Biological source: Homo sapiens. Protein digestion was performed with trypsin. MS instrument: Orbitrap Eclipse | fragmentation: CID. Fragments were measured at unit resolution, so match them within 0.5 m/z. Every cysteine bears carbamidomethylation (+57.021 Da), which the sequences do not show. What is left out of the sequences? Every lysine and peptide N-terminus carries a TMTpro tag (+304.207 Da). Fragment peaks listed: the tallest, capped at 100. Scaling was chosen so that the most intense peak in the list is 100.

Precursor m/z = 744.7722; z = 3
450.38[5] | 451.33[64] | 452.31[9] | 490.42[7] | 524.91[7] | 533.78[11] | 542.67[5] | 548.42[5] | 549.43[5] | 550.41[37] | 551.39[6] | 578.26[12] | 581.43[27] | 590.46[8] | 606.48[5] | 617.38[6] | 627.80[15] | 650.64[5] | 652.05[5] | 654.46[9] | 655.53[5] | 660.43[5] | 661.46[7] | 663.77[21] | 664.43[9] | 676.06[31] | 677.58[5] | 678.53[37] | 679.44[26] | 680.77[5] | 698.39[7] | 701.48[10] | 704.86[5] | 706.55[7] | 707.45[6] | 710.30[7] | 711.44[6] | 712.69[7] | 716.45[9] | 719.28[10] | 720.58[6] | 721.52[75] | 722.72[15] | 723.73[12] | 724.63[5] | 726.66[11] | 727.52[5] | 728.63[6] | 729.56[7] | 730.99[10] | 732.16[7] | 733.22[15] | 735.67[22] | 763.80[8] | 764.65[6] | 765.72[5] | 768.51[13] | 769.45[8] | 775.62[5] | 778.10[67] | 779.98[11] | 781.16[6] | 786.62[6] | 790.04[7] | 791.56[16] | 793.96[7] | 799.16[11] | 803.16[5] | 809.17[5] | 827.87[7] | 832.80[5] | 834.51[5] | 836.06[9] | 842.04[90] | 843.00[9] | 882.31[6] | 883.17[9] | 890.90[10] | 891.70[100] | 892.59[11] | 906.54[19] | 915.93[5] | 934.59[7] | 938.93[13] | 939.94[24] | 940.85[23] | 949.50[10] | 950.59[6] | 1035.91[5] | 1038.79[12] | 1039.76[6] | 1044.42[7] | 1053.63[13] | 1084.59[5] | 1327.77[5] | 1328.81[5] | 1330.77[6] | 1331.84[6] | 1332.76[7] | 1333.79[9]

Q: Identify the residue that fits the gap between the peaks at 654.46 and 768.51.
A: The gap is 114.05, which matches asparagine (N), residue mass 114.04.

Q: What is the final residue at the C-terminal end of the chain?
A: K, that is, lysine.

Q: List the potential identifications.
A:
1) VHINPNSLFDIQVK 0.99

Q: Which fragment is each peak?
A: 451.33 (y_1), 452.31 (y_1 isotope), 533.78 (b_7++), 550.41 (y_2), 551.39 (y_2 isotope), 581.43 (b_8-H2O++), 590.46 (b_8++), 627.80 (y_8++), 654.46 (b_3), 655.53 (b_3 isotope), 660.43 (y_3-H2O), 661.46 (y_3-NH3), 663.77 (b_9++), 678.53 (y_3), 721.52 (b_10++), 733.22 (y_10++), 768.51 (b_4), 769.45 (b_4 isotope), 778.10 (b_11++), 790.04 (y_11++), 791.56 (y_4), 842.04 (b_12++), 891.70 (b_13++), 906.54 (y_5), 1053.63 (y_6)

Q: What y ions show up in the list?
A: y1, y2, y3, y4, y5, y6, y8, y10 and y11.

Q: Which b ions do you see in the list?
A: b3, b4, b7, b8, b9, b10, b11, b12 and b13.

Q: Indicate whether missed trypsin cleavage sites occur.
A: No.

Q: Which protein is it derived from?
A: Glycogen phosphorylase, muscle form (PYGM, P11217), residues 556 to 569.